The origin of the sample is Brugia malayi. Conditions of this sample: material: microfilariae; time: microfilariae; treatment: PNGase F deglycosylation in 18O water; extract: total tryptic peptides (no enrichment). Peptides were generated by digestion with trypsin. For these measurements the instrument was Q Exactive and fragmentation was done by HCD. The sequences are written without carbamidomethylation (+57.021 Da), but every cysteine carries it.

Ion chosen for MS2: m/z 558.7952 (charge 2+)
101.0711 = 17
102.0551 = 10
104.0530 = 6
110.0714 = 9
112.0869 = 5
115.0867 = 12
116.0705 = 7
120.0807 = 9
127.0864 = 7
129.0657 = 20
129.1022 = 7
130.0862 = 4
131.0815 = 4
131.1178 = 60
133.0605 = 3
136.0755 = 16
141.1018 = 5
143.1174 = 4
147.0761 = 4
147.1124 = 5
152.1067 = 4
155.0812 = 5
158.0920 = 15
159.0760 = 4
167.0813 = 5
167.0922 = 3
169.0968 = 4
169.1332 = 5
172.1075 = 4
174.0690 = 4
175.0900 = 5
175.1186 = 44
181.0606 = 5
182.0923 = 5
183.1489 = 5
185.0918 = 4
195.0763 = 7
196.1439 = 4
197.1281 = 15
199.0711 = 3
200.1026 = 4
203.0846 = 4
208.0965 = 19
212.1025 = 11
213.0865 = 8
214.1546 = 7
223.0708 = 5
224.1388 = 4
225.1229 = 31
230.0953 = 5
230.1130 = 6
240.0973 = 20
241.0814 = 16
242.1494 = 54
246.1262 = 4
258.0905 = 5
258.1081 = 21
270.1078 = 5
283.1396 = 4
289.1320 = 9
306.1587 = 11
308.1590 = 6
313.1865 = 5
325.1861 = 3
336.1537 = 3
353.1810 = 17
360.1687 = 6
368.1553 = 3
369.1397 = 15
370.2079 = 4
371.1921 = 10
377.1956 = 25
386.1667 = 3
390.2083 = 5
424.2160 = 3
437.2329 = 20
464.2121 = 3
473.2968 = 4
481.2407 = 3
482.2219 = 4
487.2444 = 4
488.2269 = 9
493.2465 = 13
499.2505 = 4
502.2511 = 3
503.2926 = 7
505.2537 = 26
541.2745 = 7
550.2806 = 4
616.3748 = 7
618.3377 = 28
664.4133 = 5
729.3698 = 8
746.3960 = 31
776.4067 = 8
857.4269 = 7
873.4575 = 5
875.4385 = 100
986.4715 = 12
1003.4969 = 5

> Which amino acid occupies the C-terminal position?
Arginine, written R.

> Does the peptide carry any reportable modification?
No.

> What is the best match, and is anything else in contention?
* LQEQLQAMR: 0.99

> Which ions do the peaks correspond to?
* 875.4385 = y(7)
* 242.1494 = b(2)
* 175.1186 = y(1)
* 225.1229 = b(2)-NH3
* 746.3960 = y(6)
* 618.3377 = y(5)
* 505.2537 = y(4)
* 377.1956 = y(3)
* 258.1081 = int(QE)
* 240.0973 = int(QE-H2O)
* 353.1810 = b(3)-H2O
* 101.0711 = imm(Q)
* 158.0920 = y(1)-NH3
* 493.2465 = y(8)-H2O++
* 986.4715 = y(8)-NH3
* 306.1587 = y(2)
* 371.1921 = b(3)
* 102.0551 = imm(E)
* 289.1320 = y(2)-NH3
* 488.2269 = y(4)-NH3
* 729.3698 = y(6)-NH3
* 214.1546 = a(2)
* 857.4269 = y(7)-H2O
* 104.0530 = imm(M)
* 360.1687 = y(3)-NH3
* 230.1130 = int(QE-CO)
* 313.1865 = int(LQA)
* 112.0869 = imm(R-NH3)
* 175.0900 = int(AM-CO)
* 1003.4969 = y(8)
* 370.2079 = int(QLQ)
* 224.1388 = b(2)-H2O
* 499.2505 = b(4)
* 172.1075 = int(QA-CO)
* 482.2219 = b(4)-NH3
* 200.1026 = int(QA)
* 487.2444 = y(4)-H2O
* 550.2806 = prec-NH3++
* 203.0846 = int(AM)
* 502.2511 = y(8)++
* 386.1667 = int(QEQ)
* 368.1553 = int(QEQ-H2O)
* 481.2407 = b(4)-H2O

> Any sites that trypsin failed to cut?
None were missed.

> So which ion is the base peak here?
It is y(7) at m/z 875.4385: the last 7 residues (EQLQAMR), charge 1+.

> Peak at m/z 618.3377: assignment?
At m/z 618.3377: y(5), corresponding to the last 5 residues (LQAMR), charge 1+.